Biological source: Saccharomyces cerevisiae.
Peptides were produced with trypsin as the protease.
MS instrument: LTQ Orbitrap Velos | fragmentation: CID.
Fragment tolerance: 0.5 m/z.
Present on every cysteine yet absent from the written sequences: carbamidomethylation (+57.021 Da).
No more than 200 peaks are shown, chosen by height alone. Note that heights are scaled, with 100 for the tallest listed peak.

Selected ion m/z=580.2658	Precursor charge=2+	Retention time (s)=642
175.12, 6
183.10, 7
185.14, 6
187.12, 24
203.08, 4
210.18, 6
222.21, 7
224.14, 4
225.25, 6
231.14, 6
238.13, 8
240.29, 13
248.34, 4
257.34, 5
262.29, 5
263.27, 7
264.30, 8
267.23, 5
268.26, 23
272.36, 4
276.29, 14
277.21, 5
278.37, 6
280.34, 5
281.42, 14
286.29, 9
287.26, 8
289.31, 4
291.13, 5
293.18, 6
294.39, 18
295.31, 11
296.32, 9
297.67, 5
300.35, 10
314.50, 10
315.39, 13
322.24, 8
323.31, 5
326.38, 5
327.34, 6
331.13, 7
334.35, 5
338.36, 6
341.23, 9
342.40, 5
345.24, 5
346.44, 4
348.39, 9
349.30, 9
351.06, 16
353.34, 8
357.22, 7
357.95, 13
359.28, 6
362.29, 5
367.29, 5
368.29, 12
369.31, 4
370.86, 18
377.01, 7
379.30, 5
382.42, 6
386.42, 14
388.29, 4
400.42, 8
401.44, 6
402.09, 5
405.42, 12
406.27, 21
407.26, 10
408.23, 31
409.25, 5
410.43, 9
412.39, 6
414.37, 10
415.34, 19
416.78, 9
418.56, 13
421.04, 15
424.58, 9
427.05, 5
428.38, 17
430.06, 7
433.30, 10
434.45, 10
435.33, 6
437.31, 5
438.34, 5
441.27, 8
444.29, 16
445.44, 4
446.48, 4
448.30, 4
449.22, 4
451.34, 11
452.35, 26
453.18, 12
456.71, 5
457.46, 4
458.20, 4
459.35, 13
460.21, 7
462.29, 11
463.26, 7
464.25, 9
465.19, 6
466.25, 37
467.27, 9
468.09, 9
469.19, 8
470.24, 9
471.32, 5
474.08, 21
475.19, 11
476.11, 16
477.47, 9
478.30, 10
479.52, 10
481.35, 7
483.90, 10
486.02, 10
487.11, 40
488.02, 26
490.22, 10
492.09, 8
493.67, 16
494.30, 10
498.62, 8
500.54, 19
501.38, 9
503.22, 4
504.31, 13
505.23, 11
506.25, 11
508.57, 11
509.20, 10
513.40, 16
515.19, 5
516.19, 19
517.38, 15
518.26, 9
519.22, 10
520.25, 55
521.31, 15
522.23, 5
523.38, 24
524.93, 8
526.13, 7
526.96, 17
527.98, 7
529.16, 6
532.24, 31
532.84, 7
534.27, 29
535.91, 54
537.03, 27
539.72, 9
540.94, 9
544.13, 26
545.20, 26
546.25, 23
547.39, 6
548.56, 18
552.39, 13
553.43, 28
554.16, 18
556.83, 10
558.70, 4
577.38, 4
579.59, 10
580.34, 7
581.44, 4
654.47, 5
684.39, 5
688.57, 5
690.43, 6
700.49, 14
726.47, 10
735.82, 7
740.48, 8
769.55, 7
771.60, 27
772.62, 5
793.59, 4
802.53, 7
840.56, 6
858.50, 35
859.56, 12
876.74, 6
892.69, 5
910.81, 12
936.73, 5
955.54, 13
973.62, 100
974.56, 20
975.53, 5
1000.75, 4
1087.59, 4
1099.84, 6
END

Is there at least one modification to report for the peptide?
Yes. Reportable: oxidation on M6 and a heavy SILAC label on K11.

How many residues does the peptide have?
Its length is 11 residues.

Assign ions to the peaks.
268.26 [y2]; 367.29 [y3]; 553.43 [y5]; 700.49 [y6]; 771.60 [y7]; 858.50 [y8]; 973.62 [y9]; 487.11 [y9++]; 187.12 [b2]; 772.62 [y7 13C]; 859.56 [y8 13C]; 974.56 [y9 13C]

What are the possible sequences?
SVDSAM(ox)DAVDK(+6) [99%]